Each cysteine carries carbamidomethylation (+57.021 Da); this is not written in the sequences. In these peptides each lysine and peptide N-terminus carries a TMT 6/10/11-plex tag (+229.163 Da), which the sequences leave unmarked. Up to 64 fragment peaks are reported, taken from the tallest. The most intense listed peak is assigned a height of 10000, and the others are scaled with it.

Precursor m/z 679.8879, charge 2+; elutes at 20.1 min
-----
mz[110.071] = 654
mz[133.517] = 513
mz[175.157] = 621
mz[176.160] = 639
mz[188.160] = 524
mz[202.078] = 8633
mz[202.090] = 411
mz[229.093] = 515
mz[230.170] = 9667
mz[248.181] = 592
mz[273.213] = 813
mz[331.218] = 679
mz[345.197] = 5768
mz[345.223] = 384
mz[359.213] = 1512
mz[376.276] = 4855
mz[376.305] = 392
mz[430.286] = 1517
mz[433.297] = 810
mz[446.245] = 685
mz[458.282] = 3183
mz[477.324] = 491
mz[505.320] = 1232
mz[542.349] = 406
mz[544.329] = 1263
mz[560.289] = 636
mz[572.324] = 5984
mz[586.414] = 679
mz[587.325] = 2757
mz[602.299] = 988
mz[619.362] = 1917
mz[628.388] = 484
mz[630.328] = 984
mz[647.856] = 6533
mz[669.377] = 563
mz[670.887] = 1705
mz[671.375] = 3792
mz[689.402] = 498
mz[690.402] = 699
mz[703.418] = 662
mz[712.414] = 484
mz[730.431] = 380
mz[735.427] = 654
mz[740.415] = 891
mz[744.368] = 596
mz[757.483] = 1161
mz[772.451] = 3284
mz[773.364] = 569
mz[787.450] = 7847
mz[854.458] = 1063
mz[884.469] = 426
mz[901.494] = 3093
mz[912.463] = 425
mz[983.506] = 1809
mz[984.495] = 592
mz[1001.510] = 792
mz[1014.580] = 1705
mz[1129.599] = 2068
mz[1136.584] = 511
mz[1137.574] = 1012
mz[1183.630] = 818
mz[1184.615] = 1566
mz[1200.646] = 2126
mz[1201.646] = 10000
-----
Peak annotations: 376.276: y1 | 505.320: y2 | 619.362: y3 | 690.402: y4 | 787.450: y5 | 901.494: y6 | 1014.580: y7 | 345.197: b1 | 458.282: b2 | 572.324: b3 | 669.377: b4 | 740.415: b5 | 854.458: b6 | 983.506: b7 | 884.469: y6-17 | 430.286: a2 | 544.329: a3 | 670.887: parent-18(2+) | 671.375: parent-17(2+) | 230.170: intact tag
Match: DINPANEK
Match probability: 99%
Modified residues: only the fixed ones; Mass error: +0.4 ppm; Share of listed intensity explained: 49%; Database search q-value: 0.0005; Protein match: D-alanyl-D-alanine carboxypeptidase/D-alanyl-D-alanine-endopeptidase (dacB, A0A411DLN6); Protein positions: 224-231

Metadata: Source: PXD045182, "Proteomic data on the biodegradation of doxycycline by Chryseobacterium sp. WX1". Sample organism: Chryseobacterium sp. P567. Cells lysed in 8 M urea/1% SDS with sonication, BCA quantified, reduced, alkylated, digested; peptides TMT-labelled, pooled, fractionated by high-pH C18 UPLC; fractions analysed on Orbitrap Exploris 480. Experimental condition: strain: WX1; material: cells; time: 24 h; medium: doxycycline degradation medium. Protease: trypsin. Recorded with HCD fragmentation (instrument: Orbitrap Exploris 480).